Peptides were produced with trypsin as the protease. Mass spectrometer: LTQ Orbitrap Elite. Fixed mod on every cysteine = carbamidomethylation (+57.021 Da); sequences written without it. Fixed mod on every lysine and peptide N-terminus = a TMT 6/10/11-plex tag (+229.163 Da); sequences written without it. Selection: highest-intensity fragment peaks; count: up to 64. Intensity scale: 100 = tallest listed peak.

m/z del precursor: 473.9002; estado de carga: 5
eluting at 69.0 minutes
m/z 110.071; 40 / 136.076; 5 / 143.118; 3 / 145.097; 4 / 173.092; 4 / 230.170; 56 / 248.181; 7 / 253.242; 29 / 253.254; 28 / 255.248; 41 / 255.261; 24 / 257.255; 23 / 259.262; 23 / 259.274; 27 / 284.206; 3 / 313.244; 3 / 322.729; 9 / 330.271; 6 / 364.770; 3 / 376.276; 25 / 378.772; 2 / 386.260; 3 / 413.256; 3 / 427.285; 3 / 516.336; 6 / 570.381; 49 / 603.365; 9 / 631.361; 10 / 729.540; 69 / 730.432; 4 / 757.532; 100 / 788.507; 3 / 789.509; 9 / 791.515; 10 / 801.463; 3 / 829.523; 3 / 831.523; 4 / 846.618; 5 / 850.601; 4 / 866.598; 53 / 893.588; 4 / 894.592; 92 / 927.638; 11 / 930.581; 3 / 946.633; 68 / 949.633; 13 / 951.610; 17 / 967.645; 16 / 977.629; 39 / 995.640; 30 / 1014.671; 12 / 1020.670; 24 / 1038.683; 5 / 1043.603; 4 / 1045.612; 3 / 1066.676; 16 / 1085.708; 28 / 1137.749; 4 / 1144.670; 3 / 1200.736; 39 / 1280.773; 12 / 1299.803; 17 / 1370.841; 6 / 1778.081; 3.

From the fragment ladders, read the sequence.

Since the precursor at m/z 473.9002 has charge 5+, its neutral mass is 2364.465 Da.

y series, read from the C-terminus, starting from water plus a proton (19.018):
y1 376.276: +357.258 = K(+229.16)
y3 570.381: +194.105 = tentatively P + P
y4 927.638: +357.257 = K(+229.16)
y5 1014.671: +87.033 = S
y6 1085.708: +71.037 = A
y7 1200.736: +115.028 = D
y8 1299.803: +99.067 = V
y9 1370.841: +71.038 = A
Beyond the last y ion, up to the whole peptide (MH+): 994.63 = a gap of unknown composition

The b ladder begins at 1.007 (a proton) and is read from the N-terminus:
b? 757.532: +756.525 = a gap of unknown composition
b? 894.592: +137.060 = H
b? 995.640: +101.048 = T
b? 1066.676: +71.036 = A
b? 1280.773: +214.097 = a gap consistent with D + V

Combined: [gap 756.525]HTAVDASK[gap 194.105]K. These steps give only the mass of each gap.

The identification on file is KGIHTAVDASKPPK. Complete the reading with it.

Gap 756.525 -> (+229.16)-K(+229.16)GI (756.526)
Gap 194.105 -> PP (194.106)
Calculated mass 2364.466 Da; observed 2364.465 Da.

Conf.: confident
Ions assigned: H immonium = 110.071 | int(TA-CO) = 145.097 | int(TA) = 173.092 | whole tag = 230.170 | b2(2+) = 322.729 | y1 = 376.276 | int(ASK) = 516.336 | y3 = 570.381 | int(DASK) = 631.361 | a3 = 729.540 | b3 = 757.532 | a4 = 866.598 | b4 = 894.592 | y4 = 927.638 | a5 = 967.645 | b5-H2O = 977.629 | b5 = 995.640 | y5 = 1014.671 | a6 = 1038.683 | b6 = 1066.676 | y6 = 1085.708 | y7 = 1200.736 | b8 = 1280.773 | y8 = 1299.803 | y9 = 1370.841 | b11-H2O = 1778.081